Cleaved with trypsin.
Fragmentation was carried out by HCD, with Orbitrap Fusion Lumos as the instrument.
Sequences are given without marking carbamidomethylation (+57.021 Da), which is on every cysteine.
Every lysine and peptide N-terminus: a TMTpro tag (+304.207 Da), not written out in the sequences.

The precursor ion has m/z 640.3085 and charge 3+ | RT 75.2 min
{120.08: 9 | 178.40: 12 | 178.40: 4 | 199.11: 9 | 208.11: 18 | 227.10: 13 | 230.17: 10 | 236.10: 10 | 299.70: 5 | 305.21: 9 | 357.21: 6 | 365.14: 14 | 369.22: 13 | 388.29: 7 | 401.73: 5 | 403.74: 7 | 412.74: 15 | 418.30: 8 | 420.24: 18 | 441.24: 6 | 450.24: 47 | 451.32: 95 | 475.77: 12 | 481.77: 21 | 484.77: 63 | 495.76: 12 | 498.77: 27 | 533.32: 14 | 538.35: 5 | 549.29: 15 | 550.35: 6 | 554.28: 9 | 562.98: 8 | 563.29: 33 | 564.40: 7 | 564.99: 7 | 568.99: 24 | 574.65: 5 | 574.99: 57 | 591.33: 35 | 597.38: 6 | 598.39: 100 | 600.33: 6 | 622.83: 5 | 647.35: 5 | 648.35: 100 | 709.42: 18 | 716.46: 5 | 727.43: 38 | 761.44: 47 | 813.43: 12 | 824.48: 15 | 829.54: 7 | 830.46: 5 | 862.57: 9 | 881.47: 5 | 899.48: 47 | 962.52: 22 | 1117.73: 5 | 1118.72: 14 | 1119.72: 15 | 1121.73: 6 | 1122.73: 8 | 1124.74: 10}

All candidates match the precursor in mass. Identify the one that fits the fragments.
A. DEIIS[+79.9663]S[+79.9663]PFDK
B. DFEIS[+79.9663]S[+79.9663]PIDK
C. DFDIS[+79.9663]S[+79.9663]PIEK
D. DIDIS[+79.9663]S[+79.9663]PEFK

DIDIS[+79.9663]S[+79.9663]PEFK (D). Tally of matched b and y ions: 4 for A, 2 for B, 2 for C and 10 for D.

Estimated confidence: 0.99
Peak annotations: 648.35 (b(3)) | 598.39 (y(2)) | 451.32 (y(1)) | 761.44 (b(4)) | 727.43 (y(3)) | 420.24 (b(1)) | 709.42 (y(3)-18) | 412.74 (y(4)^2) | 824.48 (y(4)) | 533.32 (b(2)) | 227.10 (int PE) | 199.11 (int PE-28) | 305.21 (cleaved tag) | 120.08 (imm(F)) | 403.74 (y(4)-18^2) | 830.46 (b(5)-98) | 299.70 (y(2)^2)